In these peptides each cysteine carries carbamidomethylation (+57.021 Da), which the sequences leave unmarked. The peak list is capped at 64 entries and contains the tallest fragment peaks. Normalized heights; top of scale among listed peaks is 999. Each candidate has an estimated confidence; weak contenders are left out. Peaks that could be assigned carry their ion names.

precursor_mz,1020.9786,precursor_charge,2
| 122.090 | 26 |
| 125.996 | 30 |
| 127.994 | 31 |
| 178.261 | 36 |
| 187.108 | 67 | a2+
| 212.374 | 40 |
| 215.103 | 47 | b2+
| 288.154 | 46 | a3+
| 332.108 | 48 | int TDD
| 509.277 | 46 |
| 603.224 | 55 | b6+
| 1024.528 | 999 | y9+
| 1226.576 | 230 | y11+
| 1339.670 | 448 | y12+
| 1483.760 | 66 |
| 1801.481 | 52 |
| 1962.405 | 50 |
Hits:
1. DVTDDGVLSDPSAGFINYR (90%)
Formula: C88H133N23O33 | Calculated monoisotopic mass: 2039.9436 Da | Mass error: -0.5 ppm | Explained intensity: 84% | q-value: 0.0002

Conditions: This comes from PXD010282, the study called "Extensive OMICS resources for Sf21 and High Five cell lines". The study's record names Spodoptera frugiperda and Trichoplusia ni. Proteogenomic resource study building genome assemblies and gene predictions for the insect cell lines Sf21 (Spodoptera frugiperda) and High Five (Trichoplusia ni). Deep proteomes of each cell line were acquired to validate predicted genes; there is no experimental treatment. Experimental condition: strain: High Five; material: cells; extract: tryptic peptides, high pH reversed-phase prefractionated; method: MaxQuant Andromeda peak list, HCD FTMS. The sample was digested using trypsin. Fragment peaks have been charge-reduced to 1+ wherever their charge could be determined.